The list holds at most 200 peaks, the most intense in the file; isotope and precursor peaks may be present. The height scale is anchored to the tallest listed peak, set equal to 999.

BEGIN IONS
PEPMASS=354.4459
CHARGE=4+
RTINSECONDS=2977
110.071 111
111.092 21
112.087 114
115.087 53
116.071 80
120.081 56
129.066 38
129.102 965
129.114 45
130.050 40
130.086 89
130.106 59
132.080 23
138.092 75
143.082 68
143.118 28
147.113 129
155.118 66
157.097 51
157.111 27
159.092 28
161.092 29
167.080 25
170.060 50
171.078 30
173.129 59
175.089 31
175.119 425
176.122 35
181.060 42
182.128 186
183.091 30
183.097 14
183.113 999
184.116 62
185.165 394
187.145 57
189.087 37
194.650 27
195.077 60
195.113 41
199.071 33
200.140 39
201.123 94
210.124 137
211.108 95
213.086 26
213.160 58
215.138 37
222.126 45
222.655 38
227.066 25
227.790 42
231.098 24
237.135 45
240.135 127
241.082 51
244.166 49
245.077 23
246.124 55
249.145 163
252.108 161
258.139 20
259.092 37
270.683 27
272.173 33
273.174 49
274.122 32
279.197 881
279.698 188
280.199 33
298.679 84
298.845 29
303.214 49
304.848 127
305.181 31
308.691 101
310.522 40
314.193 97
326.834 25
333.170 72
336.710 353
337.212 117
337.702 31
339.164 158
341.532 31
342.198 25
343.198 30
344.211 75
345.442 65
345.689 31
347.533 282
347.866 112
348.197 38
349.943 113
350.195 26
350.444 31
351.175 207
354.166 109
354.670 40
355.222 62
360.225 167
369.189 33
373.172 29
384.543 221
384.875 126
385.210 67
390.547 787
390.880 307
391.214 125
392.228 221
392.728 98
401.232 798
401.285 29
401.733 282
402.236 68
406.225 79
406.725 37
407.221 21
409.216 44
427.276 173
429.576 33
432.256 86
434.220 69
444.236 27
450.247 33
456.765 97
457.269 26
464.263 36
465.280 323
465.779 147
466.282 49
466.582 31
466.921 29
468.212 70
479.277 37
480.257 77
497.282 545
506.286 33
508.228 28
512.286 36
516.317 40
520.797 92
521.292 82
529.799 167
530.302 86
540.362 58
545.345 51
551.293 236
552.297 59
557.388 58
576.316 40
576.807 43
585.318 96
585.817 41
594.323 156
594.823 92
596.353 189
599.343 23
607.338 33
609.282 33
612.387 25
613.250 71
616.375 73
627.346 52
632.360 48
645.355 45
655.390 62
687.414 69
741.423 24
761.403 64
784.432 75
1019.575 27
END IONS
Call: QVEEKEDLLRR
Reliability: firm, 99%
Elemental formula: C59H103N19O21; Mass error: -2.2 ppm; Cleavages seen: 9 of 10; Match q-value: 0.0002; From protein: Swi5-dependent recombination DNA repair protein 1 homolog (Sfr1, Q8BP27); Protein positions: 235-245; Measured neutral mass: 1413.754 Da; Order not fixed by the main ion series: L9-R10
Annotated peaks:
- imm(R-NH3), 112.087
- imm(R), 129.114
- y1, 175.119
- y1 M+1, 176.122
- a2, 200.140
- b2-H2O, 210.124
- b2-NH3, 211.108
- y3 2+, 222.655
- y4-NH3 2+, 270.683
- y4 2+, 279.197
- y4 2+ M+1, 279.698
- y4 2+ M+2, 280.199
- y7 3+, 310.522
- y2-NH3, 314.193
- y5 2+, 336.710
- y5 2+ M+1, 337.212
- b3-H2O, 339.164
- precursor-H2O 4+, 349.943
- precursor-H2O 4+ M+1, 350.195
- precursor-H2O 4+ M+2, 350.444
- internal-KED, 373.172
- y6-H2O 2+, 392.228
- y6-H2O 2+ M+1, 392.728
- y6 2+, 401.232
- y6 2+ M+1, 401.733
- y6 2+ M+2, 402.236
- y3-NH3, 427.276
- y10 3+, 429.576
- y7-NH3 2+, 456.765
- y7-NH3 2+ M+1, 457.269
- y7 2+, 465.280
- y7 2+ M+1, 465.779
- y7 2+ M+2, 466.282
- b4-H2O, 468.212
- y8-H2O 2+, 520.797
- y8-NH3 2+, 521.292
- y8 2+, 529.799
- y8 2+ M+1, 530.302
- y4-NH3, 540.362
- y4, 557.388
- y9-H2O 2+, 585.318
- y9-H2O 2+ M+1, 585.817
- y9 2+, 594.323
- y9 2+ M+1, 594.823
- y5-NH3, 655.390
- y6-NH3, 784.432

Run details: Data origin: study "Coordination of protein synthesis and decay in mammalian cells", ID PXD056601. Taxonomy: Mus musculus. enzyme=trypsin. How were the spectra acquired? On Orbitrap Exploris 480, using HCD.